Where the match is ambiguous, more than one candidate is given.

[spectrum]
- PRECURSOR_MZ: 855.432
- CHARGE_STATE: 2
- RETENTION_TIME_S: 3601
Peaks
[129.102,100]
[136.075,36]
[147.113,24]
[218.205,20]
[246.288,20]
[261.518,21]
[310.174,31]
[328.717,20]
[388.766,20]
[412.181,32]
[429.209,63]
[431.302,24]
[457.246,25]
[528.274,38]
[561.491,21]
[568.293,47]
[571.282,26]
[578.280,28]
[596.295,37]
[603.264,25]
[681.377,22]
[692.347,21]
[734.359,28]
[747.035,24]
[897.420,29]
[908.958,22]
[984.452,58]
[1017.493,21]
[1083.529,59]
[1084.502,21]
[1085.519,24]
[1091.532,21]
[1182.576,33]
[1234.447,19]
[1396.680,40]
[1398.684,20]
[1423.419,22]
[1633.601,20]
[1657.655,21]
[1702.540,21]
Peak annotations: y1 +K 147.113; y2 +Y 310.174; y3 +F 457.246; y4 +N 571.282; y5 +Y 734.359; y6 +Y 897.420; y7 +S 984.452; y8 +V 1083.529; y9 +V 1182.576; y11 +DV 1396.680; b4 429.209; b5 +V 528.274; y1-H2O 129.102; b4-NH3 412.181; immonium Y 136.075
Peptide: NAKDVVVSYYNFYK
Est. probability: 99%
Modifications: none; Calculated monoisotopic mass: 1708.8461 Da; Share of listed intensity explained: 52%; Bonds covered: 11 of 13; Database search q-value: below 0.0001; Neutral mass: 1708.849 Da; Order not shown by the fragments: N1-K3

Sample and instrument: Source species: Mus musculus. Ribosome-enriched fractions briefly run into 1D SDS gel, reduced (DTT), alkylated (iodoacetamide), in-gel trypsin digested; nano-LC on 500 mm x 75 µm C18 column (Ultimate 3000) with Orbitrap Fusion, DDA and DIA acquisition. Sample conditions: strain: CD-1 IGS. Proteins were digested with trypsin. MS used: Orbitrap Fusion.